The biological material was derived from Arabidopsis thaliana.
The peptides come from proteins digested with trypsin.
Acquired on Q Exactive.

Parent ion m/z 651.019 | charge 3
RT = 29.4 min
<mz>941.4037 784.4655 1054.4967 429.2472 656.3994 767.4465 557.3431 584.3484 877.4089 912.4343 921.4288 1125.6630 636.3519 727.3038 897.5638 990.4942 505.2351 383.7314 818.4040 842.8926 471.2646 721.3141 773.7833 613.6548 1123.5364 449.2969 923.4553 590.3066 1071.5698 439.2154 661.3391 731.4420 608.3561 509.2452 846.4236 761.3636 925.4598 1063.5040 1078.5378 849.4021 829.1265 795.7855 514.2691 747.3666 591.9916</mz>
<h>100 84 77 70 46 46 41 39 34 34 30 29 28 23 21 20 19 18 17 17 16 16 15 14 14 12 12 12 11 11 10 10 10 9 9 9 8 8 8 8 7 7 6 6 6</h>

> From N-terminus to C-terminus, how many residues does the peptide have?
A total of 17 residues.

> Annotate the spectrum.
y4+ 429.2472
y5+ 557.3431
y6+ 656.3994
y7+ 784.4655
y8+ 897.5638
y10+ 1125.6630
b4+ 509.2452
b6+ 727.3038
b8+ 941.4037
b9+ 1054.4967
y7-NH3+ 767.4465
b8-CH4SO+ 877.4089
b9-CH4SO+ 990.4942

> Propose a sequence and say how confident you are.
1) LHEEM(+15.99)AVDLIQVKPGQK, probability 0.99

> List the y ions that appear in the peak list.
y4, y5, y6, y7, y8 and y10.

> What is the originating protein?
24-methylenesterol C-methyltransferase 2 (SMT2, Q39227), residues 110 to 126 (shared; other genes: 1).

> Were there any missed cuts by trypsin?
Missed sites: 0.